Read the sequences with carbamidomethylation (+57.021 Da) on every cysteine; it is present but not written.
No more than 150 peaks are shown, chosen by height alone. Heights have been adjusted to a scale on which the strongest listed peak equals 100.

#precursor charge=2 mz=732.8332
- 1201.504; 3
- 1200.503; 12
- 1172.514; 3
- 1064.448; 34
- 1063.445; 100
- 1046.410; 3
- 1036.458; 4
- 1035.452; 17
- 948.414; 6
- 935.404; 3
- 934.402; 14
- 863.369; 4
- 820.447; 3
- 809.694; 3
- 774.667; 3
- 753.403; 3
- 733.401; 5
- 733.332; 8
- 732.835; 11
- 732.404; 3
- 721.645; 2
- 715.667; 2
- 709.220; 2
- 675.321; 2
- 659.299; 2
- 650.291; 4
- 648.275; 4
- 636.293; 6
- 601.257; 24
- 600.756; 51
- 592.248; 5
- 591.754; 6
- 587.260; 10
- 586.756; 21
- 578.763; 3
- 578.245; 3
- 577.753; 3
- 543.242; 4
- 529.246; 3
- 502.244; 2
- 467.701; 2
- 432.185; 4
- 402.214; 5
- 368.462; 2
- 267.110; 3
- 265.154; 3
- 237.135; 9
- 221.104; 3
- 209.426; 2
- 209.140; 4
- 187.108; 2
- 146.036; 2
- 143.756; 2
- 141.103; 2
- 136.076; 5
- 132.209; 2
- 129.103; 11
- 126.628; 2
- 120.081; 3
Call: DNFRDNTAEHVF 90%
Modifications: none; Formula: C63H89N19O22; Mass error: +6.1 ppm; Bonds covered: 7 of 11; Measured neutral mass: 1463.652 Da
Peaks accounted for: b9 at 1063.445 | b10^2+ at 600.756 | b9 iso1 at 1064.448 | b10^2+ iso1 at 601.257 | a9 at 1035.452 | b8 at 934.402 | b10 at 1200.503 | int. HV at 237.135 | b10-H2O^2+ at 591.754 | b10-NH3^2+ at 592.248 | y3 at 402.214 | int. HV-CO at 209.140 | a9 iso1 at 1036.458 | b11^2+ at 650.291 | b7 at 863.369 | b5 at 648.275 | b7^2+ at 432.185 | int. EH at 267.110 | immonium F at 120.081 | y2 at 265.154 | b9-NH3 at 1046.410 | b10 iso1 at 1201.504 | b8 iso1 at 935.404 | a10 at 1172.514 | y11^2+ at 675.321 | b8^2+ at 467.701

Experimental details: The proteins underwent Asp-N digestion. MS2 spectra: HCD, acquired on Orbitrap Exploris 480.